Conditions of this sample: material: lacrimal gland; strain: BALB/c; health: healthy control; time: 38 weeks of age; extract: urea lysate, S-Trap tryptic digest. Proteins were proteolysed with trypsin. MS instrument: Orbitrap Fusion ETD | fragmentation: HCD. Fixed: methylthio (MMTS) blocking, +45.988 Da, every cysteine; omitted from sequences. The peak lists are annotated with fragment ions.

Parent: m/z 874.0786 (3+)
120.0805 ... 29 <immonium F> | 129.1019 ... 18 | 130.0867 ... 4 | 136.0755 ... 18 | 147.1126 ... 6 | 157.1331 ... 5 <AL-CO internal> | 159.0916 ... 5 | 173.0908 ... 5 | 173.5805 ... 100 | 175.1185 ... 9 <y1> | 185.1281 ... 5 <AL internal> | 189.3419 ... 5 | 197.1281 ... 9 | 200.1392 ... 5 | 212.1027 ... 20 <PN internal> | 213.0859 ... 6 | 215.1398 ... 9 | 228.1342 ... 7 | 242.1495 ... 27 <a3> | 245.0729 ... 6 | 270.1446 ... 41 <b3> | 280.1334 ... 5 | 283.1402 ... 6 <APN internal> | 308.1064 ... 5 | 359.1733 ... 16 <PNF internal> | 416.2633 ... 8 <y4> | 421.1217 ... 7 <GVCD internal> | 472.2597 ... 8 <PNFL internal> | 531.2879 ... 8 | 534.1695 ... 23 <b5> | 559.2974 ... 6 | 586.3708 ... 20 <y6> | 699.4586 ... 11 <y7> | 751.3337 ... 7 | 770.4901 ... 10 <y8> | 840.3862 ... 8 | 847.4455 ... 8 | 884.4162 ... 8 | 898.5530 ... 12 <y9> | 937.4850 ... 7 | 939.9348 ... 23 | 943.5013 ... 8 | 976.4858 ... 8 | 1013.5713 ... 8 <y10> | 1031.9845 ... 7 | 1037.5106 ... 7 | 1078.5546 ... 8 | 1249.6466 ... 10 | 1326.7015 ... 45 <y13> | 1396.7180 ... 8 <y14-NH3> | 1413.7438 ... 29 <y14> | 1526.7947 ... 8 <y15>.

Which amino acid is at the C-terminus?
That is arginine (R).

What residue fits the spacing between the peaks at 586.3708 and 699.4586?
The separation is 113.0878, consistent with leucine or isoleucine (L/I) at residue mass 113.0841.

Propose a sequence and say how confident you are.
1. [Acetyl]-AGVCDMAPNFLSPSEDQALGLALGR [99%]